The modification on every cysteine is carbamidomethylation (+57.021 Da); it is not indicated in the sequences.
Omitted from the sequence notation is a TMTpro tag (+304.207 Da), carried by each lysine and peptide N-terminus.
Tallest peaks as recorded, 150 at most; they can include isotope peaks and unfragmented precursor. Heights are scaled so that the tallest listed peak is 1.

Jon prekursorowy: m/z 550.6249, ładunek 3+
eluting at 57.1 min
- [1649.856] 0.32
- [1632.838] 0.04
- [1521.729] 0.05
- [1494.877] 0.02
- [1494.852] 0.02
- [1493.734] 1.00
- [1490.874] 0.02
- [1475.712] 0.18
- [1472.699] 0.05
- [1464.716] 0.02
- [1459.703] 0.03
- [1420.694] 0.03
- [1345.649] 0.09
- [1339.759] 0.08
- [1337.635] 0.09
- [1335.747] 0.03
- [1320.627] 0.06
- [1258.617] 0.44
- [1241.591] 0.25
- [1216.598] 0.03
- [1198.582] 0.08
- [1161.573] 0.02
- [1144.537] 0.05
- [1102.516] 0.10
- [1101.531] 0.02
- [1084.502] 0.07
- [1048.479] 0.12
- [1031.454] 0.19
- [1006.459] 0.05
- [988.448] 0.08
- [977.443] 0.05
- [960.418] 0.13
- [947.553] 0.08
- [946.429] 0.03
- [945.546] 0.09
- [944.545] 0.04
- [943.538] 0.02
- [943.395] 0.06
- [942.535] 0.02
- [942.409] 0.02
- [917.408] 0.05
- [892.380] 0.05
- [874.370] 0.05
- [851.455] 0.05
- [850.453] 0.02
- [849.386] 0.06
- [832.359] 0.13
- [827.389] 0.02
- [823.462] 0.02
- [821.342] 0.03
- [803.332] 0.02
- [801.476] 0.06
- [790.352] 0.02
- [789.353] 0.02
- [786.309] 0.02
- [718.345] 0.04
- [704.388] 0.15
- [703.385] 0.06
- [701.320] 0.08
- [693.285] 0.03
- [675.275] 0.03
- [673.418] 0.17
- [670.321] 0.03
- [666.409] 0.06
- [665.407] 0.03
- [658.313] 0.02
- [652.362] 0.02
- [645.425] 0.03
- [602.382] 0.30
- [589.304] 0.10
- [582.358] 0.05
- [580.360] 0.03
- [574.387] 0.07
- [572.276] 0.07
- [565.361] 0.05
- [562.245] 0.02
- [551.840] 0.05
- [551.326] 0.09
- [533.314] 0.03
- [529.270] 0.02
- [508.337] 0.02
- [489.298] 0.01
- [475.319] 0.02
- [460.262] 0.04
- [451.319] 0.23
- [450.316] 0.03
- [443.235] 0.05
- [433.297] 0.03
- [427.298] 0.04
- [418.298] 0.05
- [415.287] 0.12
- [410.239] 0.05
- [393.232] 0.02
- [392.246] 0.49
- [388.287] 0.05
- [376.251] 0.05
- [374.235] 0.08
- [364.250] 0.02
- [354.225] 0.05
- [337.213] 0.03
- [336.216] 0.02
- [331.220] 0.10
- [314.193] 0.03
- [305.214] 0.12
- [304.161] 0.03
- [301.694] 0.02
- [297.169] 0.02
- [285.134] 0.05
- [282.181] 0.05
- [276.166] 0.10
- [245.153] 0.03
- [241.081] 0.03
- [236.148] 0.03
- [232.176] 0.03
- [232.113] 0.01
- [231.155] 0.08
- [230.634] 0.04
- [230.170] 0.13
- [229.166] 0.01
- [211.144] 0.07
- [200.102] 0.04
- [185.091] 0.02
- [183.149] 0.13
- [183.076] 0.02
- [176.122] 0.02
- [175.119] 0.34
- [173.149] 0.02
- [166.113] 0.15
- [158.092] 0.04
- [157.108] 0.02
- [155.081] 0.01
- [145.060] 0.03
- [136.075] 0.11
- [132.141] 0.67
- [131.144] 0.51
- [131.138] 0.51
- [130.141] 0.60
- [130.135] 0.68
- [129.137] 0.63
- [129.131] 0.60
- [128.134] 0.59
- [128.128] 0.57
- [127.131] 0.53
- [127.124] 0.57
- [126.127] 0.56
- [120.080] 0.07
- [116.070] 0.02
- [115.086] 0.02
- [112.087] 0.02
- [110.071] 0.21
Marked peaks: 175.119 = y1 +R; 331.220 = y2 +R; 166.113 = y2^2; 460.262 = y3 +E; 230.634 = y3^2; 589.304 = y4 +E; 718.345 = y5 +E; 849.386 = y6 +M; 977.443 = y7 +Q; 1048.479 = y8 +A; 1161.573 = y9 +L; 1258.617 = y10 +P; 392.246 = b1 +S; 489.298 = b2 +P; 602.382 = b3 +L; 673.418 = b4 +A; 801.476 = b5 +Q; 157.108 = y1-18; 158.092 = y1-17; 314.193 = y2-17; 443.235 = y3-17; 572.276 = y4-17; 701.320 = y5-17; 832.359 = y6-17; 960.418 = y7-17; 1031.454 = y8-17; 1144.537 = y9-17; 1241.591 = y10-17; 364.250 = a1; 574.387 = a3; 645.425 = a4; 1649.856 = precursor; 282.181 = internal-PLA; 410.239 = internal-PLAQ; 670.321 = internal-PLAQME; 112.087 = imm R-17; 305.214 = whole tag; 126.127 = reporter ion; 127.124 = reporter ion; 127.131 = reporter ion; 128.128 = reporter ion; 128.134 = reporter ion; 129.131 = reporter ion; 129.137 = reporter ion; 130.135 = reporter ion; 130.141 = reporter ion; 131.138 = reporter ion; 131.144 = reporter ion; 132.141 = reporter ion; 176.122 = y1+i
Leading candidate: SPLAQMEEERR
Est. probability: 0.99
Mods: only the fixed ones
Chemical formula: C62[13C]7H117N19[15N]2O23S
Calculated mass: 1648.8527 Da
Error: +0.1 ppm
Protein match: Septin-7 (Septin7, O55131)

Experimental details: The biological material was derived from Mus musculus. The study asks whether the phosphatases Phlpp1 and Phlpp2 regulate endochondral ossification and how their loss changes chondrocyte signaling. Chondrocytes from wild type, Phlpp1-/-, Phlpp2-/- and Phlpp1/2 double knockout mice were profiled by TMTpro-multiplexed total and phospho-proteomics, alongside transcriptomics. Sample details: material: chondrocytes; extract: total protein (unenriched); fraction: 09. Digested with trypsin. Spectra were acquired on Orbitrap Fusion Lumos.